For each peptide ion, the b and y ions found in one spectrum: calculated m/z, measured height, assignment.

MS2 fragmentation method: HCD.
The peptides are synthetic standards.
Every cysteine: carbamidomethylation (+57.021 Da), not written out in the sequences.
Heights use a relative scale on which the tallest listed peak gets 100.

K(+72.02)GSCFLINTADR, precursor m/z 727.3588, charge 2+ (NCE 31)
mz 175.119; i 55; annotation y1
mz 258.145; i 57; annotation b2
mz 290.146; i 11; annotation y2
mz 345.177; i 51; annotation b3
mz 345.182; i 51; annotation y6++
mz 361.183; i 20; annotation y3
mz 462.231; i 26; annotation y4
mz 505.208; i 2; annotation b4
mz 576.274; i 100; annotation y5
mz 689.358; i 76; annotation y6
mz 802.442; i 60; annotation y7
mz 949.510; i 61; annotation y8
mz 1196.573; i 1; annotation y10
mz 1253.594; i 27; annotation y11

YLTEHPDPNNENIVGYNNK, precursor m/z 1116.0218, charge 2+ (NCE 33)
mz 147.113; i 10; annotation y1
mz 261.156; i 40; annotation y2
mz 277.155; i 29; annotation b2
mz 375.199; i 50; annotation y3
mz 378.202; i 15; annotation b3
mz 507.245; i 7; annotation b4
mz 538.262; i 21; annotation y4
mz 591.265; i 4; annotation b10++
mz 595.283; i 100; annotation y5
mz 644.304; i 73; annotation b5
mz 655.786; i 9; annotation b11++
mz 688.334; i 4; annotation y12++
mz 694.352; i 52; annotation y6
mz 712.807; i 20; annotation b12++
mz 741.357; i 4; annotation b6
mz 769.350; i 9; annotation b13++
mz 794.374; i 4; annotation y14++
mz 807.436; i 11; annotation y7
mz 856.384; i 73; annotation b7
mz 862.903; i 13; annotation y15++
mz 921.479; i 17; annotation y8
mz 927.424; i 3; annotation y16++
mz 977.948; i 3; annotation y17++
mz 1050.521; i 7; annotation y9
mz 1067.479; i 11; annotation b9
mz 1164.564; i 9; annotation y10
mz 1181.522; i 15; annotation b10
mz 1278.607; i 2; annotation y11
mz 1310.565; i 19; annotation b11
mz 1375.660; i 76; annotation y12
mz 1424.608; i 43; annotation b12
mz 1490.687; i 9; annotation y13
mz 1537.692; i 33; annotation b13
mz 1587.740; i 54; annotation y14
mz 1636.760; i 24; annotation b14
mz 1693.782; i 9; annotation b15
mz 1856.845; i 6; annotation b16
mz 1970.888; i 3; annotation b17

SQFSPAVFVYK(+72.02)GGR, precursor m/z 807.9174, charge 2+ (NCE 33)
mz 175.119; i 18; annotation y1
mz 216.098; i 52; annotation b2
mz 289.162; i 9; annotation y3
mz 363.166; i 17; annotation b3
mz 450.198; i 4; annotation b4
mz 489.278; i 3; annotation y4
mz 583.322; i 4; annotation y10++
mz 652.341; i 14; annotation y5
mz 751.410; i 11; annotation y6
mz 898.478; i 48; annotation y7
mz 997.547; i 16; annotation y8
mz 1068.584; i 11; annotation y9
mz 1165.636; i 100; annotation y10
mz 1252.668; i 28; annotation y11
mz 1399.737; i 29; annotation y12

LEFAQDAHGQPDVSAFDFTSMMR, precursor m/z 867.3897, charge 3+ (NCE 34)
mz 175.119; i 56; annotation y1
mz 243.134; i 100; annotation b2
mz 306.159; i 9; annotation y2
mz 390.202; i 29; annotation b3
mz 437.200; i 11; annotation y3
mz 524.232; i 29; annotation y4
mz 589.298; i 5; annotation b5
mz 625.280; i 34; annotation y5
mz 772.348; i 80; annotation y6
mz 887.375; i 83; annotation y7
mz 912.421; i 21; annotation b8
mz 969.442; i 7; annotation b9
mz 1034.443; i 81; annotation y8
mz 1097.501; i 46; annotation b10
mz 1105.480; i 53; annotation y9
mz 1105.983; i 8; annotation y20++
mz 1179.518; i 12; annotation y21++
mz 1192.513; i 88; annotation y10
mz 1291.581; i 31; annotation y11
mz 1309.581; i 16; annotation b12
mz 1406.608; i 12; annotation y12
mz 1503.661; i 55; annotation y13
mz 1688.741; i 12; annotation y15